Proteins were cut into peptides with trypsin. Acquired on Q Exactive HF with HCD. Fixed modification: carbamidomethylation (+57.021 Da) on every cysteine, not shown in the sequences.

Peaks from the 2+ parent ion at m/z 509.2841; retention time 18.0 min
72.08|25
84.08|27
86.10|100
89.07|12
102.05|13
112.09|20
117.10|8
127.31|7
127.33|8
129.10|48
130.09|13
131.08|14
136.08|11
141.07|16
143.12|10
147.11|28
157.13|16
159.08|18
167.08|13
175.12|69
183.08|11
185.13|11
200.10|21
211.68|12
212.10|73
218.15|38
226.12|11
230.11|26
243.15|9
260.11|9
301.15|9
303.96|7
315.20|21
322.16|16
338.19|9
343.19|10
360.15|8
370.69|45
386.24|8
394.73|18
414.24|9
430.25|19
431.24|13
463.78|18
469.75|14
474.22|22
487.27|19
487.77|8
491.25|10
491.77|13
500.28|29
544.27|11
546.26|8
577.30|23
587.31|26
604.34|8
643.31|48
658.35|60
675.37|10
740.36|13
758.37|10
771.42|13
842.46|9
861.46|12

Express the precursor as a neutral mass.
Take the m/z, subtract 1.00728, multiply what remains by 2, and you get 1016.554 Da.

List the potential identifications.
GTAIAICRR [almost certain]

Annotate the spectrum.
* 175.12 = y1 +R
* 491.25 = y3 +CR
* 604.34 = y4 +I
* 675.37 = y5 +A
* 338.19 = y5²⁺
* 394.73 = y6²⁺ +I
* 430.25 = y7²⁺ +A
* 159.08 = b2 +GT
* 230.11 = b3 +A
* 343.19 = b4 +I
* 414.24 = b5 +A
* 474.22 = y3-NH3
* 587.31 = y4-NH3
* 658.35 = y5-NH3
* 771.42 = y6-NH3
* 842.46 = y7-NH3
* 141.07 = b2-H2O
* 212.10 = b3-H2O
* 131.08 = a2
* 315.20 = a4
* 500.28 = p-H2O²⁺
* 157.13 = AI-CO internal
* 185.13 = AI internal
* 86.10 = imm. L/I
* 112.09 = imm. R-NH3

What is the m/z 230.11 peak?
The peak at m/z 230.11 is the ion b3, which here means the first 3 residues (GTA), charge 1+.